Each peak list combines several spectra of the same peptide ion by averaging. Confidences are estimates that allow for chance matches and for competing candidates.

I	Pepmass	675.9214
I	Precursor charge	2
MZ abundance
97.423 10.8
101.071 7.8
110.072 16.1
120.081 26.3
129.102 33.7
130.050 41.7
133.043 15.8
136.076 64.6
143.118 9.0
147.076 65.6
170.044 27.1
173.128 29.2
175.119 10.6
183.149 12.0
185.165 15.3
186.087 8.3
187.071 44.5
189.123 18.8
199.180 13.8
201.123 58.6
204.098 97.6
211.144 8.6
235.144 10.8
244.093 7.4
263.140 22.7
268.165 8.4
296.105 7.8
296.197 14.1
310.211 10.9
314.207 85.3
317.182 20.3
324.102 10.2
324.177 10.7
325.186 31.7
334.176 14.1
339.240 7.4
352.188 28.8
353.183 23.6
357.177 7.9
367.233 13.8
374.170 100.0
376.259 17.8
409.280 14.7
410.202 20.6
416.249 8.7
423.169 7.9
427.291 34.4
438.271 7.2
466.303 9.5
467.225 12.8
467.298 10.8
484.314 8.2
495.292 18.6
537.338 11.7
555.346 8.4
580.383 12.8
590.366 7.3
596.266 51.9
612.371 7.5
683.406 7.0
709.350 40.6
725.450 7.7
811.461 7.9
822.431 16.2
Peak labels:
- y(2), 204.10
- b(3), 314.21
- y(1), 147.08
- b(2), 201.12
- y(2)-NH3, 187.07
- y(1)-NH3, 130.05
- b(4), 427.29
- a(2), 173.13
- y(3), 317.18
- b(4)-H2O, 409.28
- b(3)-H2O, 296.20
- GPIV internal, 367.23
- PIV internal, 310.21
- y(4), 416.25
- GPI internal, 268.17
- y(2)-H2O, 186.09
- y(9), 811.46
- Q immonium, 101.07
- b(8), 725.45
- y(7), 683.41
Best match: SILILGAGPIVIGQ
P(correct): 99%
Other candidates: n/a
Modified residues: none; Molecular formula: C63H111N15O17; Calculated mass: 1349.8282 Da; Matched intensity: 41%; Bonds covered: 10 of 13; From protein: Carbamoyl phosphate synthase large chain (carB, P00968); Protein positions: 9-22

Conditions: Sample origin: Escherichia coli. Precursor fragmentation: HCD.